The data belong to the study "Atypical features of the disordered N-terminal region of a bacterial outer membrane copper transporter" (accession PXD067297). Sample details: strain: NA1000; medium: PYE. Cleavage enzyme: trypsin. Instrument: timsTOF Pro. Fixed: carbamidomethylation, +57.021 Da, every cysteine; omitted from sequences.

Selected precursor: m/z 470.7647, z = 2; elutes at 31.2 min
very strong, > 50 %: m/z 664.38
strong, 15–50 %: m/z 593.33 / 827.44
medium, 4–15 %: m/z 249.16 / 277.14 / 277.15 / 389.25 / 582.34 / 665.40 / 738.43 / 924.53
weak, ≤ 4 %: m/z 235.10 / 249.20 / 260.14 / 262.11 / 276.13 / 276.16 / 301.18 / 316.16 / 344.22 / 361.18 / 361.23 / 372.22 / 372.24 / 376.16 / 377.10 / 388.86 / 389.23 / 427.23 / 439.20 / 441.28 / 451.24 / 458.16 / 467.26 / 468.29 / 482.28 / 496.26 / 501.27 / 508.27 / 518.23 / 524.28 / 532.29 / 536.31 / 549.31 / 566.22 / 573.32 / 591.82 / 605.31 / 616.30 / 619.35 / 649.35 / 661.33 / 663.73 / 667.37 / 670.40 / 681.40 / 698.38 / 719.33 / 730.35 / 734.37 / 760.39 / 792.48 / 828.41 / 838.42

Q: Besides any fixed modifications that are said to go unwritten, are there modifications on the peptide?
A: No, there is none to report.

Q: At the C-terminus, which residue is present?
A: R, arginine.

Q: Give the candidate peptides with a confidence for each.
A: {"IYAGFITR": 0.99}

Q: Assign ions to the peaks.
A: 235.10 [internal YA] | 249.16 [a2+] | 276.16 [y2+] | 277.15 [b2+] | 372.22 [y3-NH3+] | 389.25 [y3+] | 536.31 [y4+] | 593.33 [y5+] | 664.38 [y6+] | 827.44 [y7+]

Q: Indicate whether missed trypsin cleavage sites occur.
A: There are none.